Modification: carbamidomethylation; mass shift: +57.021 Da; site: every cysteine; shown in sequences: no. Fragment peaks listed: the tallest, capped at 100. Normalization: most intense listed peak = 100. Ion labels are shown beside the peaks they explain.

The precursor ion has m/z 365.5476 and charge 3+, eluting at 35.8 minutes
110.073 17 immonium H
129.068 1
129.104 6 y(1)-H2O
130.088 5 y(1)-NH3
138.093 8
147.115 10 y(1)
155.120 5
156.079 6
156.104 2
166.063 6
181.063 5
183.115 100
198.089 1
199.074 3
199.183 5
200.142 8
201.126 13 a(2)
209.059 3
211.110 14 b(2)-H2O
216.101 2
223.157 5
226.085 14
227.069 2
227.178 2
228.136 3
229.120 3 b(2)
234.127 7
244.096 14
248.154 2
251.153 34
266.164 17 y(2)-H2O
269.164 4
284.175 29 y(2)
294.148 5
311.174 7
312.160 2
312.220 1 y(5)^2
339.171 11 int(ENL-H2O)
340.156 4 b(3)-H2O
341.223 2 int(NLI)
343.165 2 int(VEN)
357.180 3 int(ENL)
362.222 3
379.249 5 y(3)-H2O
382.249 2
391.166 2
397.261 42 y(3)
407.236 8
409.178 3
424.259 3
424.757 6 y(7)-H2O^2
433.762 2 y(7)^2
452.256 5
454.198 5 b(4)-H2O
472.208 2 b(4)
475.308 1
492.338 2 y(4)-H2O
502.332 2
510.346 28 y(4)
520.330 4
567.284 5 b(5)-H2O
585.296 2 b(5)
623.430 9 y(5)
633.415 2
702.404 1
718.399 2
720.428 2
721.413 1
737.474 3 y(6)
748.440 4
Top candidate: EVENLILHK
Assignment confidence: secure, 99%
Modifications: none
Theoretical neutral mass: 1093.6132 Da
Explained intensity: 45%
Cleavages seen: 7 of 8
Source protein: Urokinase-type plasminogen activator (PLAU, P00749)
Residues: 255-263
Organism: Homo sapiens

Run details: Derived from Homo sapiens. Fragmentation type: HCD.